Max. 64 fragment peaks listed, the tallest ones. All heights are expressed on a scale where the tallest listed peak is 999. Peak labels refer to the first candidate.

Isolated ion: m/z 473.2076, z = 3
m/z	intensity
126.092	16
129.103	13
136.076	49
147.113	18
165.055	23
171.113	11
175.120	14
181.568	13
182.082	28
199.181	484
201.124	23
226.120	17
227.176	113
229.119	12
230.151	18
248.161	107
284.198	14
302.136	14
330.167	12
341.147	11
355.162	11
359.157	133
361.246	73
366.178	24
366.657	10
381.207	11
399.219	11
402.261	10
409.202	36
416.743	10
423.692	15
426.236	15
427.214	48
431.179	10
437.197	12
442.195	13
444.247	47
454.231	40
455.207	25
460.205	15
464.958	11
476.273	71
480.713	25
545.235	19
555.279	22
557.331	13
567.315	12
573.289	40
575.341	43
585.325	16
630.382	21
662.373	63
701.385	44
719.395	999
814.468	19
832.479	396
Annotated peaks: 136.076 imm. Y, 182.082 y1, 201.124 a2, 229.119 b2, 366.178 b3, 423.692 b7++, 480.713 b8++, 545.235 b9++
Candidate: DLHVEHDNEFY, probability 90%
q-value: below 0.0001; From protein: Histone deacetylase RPD3 (RPD3, P32561); Residues: 423-433; Taxon: Saccharomyces cerevisiae; Observed mass: 1416.601 Da; Order not fixed by the main ion series: D1-L2, V4-D7
Likely co-fragmented peptide: ILGSVDITK, charge 2, m/z 473.29; its peaks: 147.113 y1, 227.176 b2, 248.161 y2, 284.198 b3, 361.246 y3, 476.273 y4, 575.341 y5, 585.325 b6, 662.373 y6, 719.395 y7, 832.479 y8

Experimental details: Species sampled: Saccharomyces cerevisiae. Conditions of this sample: material: cells; medium: medium lacking leucine and uracil. Enzyme: trypsin. Spectra were recorded on Orbitrap Eclipse using HCD fragmentation.